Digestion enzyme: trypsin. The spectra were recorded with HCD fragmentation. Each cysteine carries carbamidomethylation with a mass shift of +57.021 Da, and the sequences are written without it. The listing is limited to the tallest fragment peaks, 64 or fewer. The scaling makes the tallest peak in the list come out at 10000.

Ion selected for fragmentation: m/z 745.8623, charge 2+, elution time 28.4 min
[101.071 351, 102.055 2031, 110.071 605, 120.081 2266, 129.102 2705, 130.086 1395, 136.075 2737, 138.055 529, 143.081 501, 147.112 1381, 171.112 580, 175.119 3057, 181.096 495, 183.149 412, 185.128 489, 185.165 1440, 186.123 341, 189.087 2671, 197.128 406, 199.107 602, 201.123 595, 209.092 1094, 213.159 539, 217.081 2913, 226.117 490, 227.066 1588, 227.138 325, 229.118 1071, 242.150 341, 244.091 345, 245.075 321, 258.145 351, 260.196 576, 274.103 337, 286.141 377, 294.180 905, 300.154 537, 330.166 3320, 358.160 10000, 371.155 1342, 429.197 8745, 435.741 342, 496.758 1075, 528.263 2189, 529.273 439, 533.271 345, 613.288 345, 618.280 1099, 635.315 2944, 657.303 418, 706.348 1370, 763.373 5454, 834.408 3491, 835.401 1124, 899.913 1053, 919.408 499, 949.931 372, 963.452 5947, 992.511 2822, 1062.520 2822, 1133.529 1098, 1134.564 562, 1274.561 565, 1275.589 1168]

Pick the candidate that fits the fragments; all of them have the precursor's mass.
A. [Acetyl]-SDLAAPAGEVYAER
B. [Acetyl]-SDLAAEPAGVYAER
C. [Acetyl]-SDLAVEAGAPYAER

Which one? C, [Acetyl]-SDLAVEAGAPYAER.

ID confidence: 99%
Annotated peaks: 175.119 (y(1)); 635.315 (y(5)); 706.348 (y(6)); 763.373 (y(7)); 834.408 (y(8)); 963.452 (y(9)); 1062.520 (y(10)); 245.075 (b(2)); 358.160 (b(3)); 429.197 (b(4)); 528.263 (b(5)); 657.303 (b(6)); 618.280 (y(5)-NH3); 227.066 (b(2)-H2O); 102.055 (a(1)); 217.081 (a(2)); 330.166 (a(3)); 171.112 (int. AV); 185.128 (int. LA); 201.123 (int. DL-CO); 226.117 (int. GAP); 229.118 (int. DL); 300.154 (int. DLA); 136.075 (Imm-Y)